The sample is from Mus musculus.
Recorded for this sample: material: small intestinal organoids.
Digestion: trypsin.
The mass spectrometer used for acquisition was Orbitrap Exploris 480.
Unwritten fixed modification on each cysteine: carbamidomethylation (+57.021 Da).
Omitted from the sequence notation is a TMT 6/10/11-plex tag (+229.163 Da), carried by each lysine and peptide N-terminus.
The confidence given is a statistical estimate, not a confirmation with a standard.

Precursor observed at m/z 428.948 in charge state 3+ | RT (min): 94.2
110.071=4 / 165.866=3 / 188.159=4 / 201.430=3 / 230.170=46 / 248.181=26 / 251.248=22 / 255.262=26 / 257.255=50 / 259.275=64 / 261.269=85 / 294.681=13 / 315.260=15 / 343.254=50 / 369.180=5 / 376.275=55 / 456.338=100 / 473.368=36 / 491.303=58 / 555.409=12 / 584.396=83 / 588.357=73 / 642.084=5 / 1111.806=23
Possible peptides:
1. LLQLPDK: confident
Mods: only the fixed ones; Calculated mass: 1283.8219 Da; Cleavages seen: 6 of 6; Observed mass: 1283.822 Da; Order taken from the database: none
Matched peaks: 230.170 tag ion | 294.681 y3++ | 315.260 a1+ | 343.254 b1+ | 376.275 y1+ | 456.338 b2+ | 491.303 y2+ | 584.396 b3+ | 588.357 y3+